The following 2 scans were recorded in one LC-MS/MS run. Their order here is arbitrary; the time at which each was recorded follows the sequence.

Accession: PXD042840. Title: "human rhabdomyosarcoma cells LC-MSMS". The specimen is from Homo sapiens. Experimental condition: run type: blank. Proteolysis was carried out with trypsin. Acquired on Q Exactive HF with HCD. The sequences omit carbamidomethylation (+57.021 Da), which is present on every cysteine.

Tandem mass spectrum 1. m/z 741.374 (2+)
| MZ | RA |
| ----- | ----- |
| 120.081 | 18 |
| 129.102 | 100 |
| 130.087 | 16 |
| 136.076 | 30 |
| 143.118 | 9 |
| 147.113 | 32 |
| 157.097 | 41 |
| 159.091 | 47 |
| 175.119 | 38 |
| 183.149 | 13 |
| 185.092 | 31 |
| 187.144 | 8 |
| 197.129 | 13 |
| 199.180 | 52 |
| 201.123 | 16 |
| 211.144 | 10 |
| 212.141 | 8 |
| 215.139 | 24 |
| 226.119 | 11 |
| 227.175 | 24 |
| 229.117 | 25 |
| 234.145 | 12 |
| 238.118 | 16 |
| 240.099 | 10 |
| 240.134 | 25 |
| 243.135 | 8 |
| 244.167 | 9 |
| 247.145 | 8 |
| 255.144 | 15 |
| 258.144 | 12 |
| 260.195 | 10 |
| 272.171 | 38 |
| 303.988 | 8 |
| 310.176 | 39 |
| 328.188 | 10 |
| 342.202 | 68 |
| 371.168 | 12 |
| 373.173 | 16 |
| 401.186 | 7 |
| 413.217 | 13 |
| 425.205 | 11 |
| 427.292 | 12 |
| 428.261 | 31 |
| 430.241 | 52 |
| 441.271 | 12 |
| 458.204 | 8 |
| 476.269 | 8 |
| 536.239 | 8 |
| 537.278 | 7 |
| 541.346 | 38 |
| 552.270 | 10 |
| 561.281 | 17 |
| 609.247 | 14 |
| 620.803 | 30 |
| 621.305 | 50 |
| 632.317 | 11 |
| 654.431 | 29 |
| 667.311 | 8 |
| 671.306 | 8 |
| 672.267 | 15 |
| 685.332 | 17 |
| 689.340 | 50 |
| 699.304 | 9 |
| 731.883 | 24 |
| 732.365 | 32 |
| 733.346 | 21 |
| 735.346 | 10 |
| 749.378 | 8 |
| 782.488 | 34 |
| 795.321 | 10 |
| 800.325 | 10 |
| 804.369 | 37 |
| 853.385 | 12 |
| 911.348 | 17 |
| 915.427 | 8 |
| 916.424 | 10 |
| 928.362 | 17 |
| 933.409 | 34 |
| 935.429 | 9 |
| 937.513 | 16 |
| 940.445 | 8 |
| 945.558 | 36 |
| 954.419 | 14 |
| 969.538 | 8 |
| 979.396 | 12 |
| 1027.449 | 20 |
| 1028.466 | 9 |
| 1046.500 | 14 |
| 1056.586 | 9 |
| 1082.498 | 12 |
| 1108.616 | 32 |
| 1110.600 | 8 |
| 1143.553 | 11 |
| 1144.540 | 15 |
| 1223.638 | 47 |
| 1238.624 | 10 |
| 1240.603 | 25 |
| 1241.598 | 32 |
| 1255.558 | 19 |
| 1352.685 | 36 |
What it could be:
#1 LLDLVQQSCN[Deamidated]YK (0.99)
Fragment matches: 147.113 -> y1+; 310.176 -> y2+; 425.205 -> y3+; 672.267 -> y5+; 800.325 -> y6+; 1027.449 -> y8+; 1255.558 -> y10+; 227.175 -> b2+; 342.202 -> b3+; 129.102 -> y1-H2O+; 130.087 -> y1-NH3+; 911.348 -> y7-NH3+; 199.180 -> a2+; 732.365 -> precursor-H2O++; 136.076 -> imm(Y)
Eluted at 45.2 min

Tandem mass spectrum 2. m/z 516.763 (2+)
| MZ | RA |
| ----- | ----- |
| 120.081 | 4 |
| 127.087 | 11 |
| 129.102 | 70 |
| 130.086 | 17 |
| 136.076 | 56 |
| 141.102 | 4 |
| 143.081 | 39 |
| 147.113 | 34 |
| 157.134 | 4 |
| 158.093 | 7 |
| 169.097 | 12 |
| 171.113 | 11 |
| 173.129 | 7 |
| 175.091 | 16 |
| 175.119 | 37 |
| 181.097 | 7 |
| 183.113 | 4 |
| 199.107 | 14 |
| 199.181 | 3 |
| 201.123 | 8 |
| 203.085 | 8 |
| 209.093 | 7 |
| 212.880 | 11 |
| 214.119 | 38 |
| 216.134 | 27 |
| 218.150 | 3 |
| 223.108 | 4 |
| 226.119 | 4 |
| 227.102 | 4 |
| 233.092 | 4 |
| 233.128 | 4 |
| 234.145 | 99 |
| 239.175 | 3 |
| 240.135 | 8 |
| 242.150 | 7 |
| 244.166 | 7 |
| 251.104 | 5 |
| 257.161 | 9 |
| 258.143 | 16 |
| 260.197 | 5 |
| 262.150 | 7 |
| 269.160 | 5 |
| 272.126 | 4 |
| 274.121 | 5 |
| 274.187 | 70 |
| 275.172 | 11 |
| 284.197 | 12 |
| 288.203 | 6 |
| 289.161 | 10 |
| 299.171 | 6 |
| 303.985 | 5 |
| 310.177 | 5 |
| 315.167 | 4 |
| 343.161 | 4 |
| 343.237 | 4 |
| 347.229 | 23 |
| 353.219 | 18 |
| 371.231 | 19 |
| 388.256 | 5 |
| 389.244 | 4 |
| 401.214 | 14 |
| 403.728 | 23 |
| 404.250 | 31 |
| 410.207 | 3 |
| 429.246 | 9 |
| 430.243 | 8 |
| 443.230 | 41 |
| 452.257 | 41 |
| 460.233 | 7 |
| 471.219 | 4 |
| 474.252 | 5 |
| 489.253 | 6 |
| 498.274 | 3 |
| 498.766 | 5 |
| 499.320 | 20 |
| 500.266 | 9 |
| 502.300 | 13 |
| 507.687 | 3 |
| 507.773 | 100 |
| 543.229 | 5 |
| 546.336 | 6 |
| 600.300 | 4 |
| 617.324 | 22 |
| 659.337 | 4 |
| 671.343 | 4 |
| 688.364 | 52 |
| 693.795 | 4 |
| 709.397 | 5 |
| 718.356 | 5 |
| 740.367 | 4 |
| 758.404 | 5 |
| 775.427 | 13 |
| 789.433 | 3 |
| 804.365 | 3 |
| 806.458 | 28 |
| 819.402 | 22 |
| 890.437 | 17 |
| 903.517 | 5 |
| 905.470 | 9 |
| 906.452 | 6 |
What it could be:
#1 AAAMAN[Deamidated]NLQK (0.90)
#2 AAAMANN[Deamidated]LQK (0.10)
Fragment matches (top candidate): 147.113 -> y1+; 275.172 -> y2+; 388.256 -> y3+; 502.300 -> y4+; 617.324 -> y5+; 688.364 -> y6+; 819.402 -> y7+; 410.207 -> y7++; 890.437 -> y8+; 143.081 -> b2+; 214.119 -> b3+; 129.102 -> y1-H2O+; 130.086 -> y1-NH3+; 257.161 -> y2-H2O+; 258.143 -> y2-NH3+; 371.231 -> y3-NH3+; 600.300 -> y5-NH3+; 274.121 -> internal-AAM; 343.161 -> internal-N[Deamidated]NL; 471.219 -> internal-N[Deamidated]NLQ
Eluted at 16.4 min